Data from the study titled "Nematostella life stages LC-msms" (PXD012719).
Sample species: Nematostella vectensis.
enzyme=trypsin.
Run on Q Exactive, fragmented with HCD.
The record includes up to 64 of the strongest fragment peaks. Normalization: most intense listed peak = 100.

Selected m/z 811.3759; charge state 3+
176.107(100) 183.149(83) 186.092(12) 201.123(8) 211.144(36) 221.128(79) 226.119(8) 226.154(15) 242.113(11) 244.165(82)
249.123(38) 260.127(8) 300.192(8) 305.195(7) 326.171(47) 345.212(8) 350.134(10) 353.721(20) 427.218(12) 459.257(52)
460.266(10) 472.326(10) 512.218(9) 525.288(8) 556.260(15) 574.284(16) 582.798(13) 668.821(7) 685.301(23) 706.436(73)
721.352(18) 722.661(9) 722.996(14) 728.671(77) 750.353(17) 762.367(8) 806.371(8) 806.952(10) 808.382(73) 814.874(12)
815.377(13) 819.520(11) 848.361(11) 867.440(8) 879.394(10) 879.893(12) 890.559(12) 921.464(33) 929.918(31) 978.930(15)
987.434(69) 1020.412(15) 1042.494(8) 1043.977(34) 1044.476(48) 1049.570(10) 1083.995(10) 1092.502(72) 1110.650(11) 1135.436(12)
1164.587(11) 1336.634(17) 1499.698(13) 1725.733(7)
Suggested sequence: FTPLDTEEYGDDKISFDSQPK (confidence 99%)
Precursor error: -0.3 ppm; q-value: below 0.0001; Observed mass: 2431.106 Da
Peak identities: 183.15 is internal-PL-CO, 201.12 is internal-IS, 211.14 is internal-PL, 221.13 is a2, 226.12 is internal-QP, 226.15 is y2-H2O, 244.17 is y2, 249.12 is b2, 326.17 is internal-PLD, 350.13 is internal-EYG, 427.22 is internal-TPLD, 459.26 is b4, 525.29 is y9²⁺, 556.26 is internal-PLDTE, 574.28 is b5, 582.80 is y10²⁺, 668.82 is y12²⁺, 685.30 is internal-PLDTEE, 721.35 is y6, 728.67 is y19³⁺, 750.35 is y13²⁺, 808.38 is y7, 814.87 is y14²⁺, 815.38 is y14²⁺+i, 879.39 is y15²⁺, 879.89 is y15²⁺+i, 921.46 is y8, 929.92 is b16²⁺, 978.93 is b17-NH3²⁺, 987.43 is b17²⁺, 1043.98 is y18²⁺, 1044.48 is y18²⁺+i, 1049.57 is y9, 1084.00 is y19-NH3²⁺, 1092.50 is y19²⁺, 1164.59 is y10, 1336.63 is y12, 1499.70 is y13